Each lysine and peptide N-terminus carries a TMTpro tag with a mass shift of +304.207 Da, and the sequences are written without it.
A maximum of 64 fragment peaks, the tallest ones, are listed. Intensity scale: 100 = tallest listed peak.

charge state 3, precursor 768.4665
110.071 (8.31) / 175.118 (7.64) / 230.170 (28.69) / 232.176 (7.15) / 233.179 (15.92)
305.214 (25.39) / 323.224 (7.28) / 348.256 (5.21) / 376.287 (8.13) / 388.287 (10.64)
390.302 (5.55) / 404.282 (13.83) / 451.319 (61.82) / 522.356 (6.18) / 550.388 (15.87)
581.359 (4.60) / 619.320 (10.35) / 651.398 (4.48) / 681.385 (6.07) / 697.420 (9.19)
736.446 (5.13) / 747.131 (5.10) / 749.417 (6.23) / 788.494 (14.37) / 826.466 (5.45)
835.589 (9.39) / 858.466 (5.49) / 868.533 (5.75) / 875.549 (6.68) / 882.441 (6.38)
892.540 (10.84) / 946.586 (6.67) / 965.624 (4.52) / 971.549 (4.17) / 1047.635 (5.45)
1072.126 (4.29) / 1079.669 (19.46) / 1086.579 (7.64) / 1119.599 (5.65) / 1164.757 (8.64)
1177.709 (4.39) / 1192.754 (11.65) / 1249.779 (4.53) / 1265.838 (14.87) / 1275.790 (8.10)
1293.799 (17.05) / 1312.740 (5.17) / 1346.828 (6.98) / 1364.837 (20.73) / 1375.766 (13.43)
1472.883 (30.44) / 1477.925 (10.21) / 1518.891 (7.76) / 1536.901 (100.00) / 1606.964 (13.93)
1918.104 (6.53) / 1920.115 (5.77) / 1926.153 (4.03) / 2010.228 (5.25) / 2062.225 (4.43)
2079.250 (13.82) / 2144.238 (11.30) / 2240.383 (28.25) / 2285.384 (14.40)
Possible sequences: {"VKENLTALEM[+15.9949]VK": "high"}
PTMs: oxidation on M10
Formula: C84[13C]21H182N18[15N]6O29S
Monoisotopic mass: 2302.3752 Da
Share of listed intensity explained: 37%
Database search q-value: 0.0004
Protein match: Caspase-1 (Casp1, P29452)
Residues: 201-212
Neutral mass: 2302.378 Da
Order not shown by the fragments: K2-E3
Annotated peaks:
| m/z | ion |
|---|---|
| 451.319 | y1 |
| 305.214 | cleaved tag |
| 1364.837 | b7 |
| 1079.669 | b4 |
| 1293.799 | b6 |
| 550.388 | y2 |
| 1606.964 | b9 |
| 404.282 | b1 |
| 1192.754 | b5 |
| 1477.925 | b8 |
| 697.420 | y3 |
| 1164.757 | a5 |
| 376.287 | a1 |
| 1275.790 | b6-H2O |
| 1346.828 | b7-H2O |
| 875.549 | y5-CH4SO |
| 946.586 | y6-CH4SO |
| 826.466 | y4 |
| 1047.635 | y7-CH4SO |
| 747.131 | p-CH4SO(3+) |
| 965.624 | b3 |

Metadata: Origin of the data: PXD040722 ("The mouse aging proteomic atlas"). Sample species: Mus musculus. Sample details: strain: C57BL/6J; genotype: wild type; mixed in run: ages 6, 15, 24 and 30 months. Cleavage enzyme: trypsin. Acquired on Orbitrap Fusion Lumos.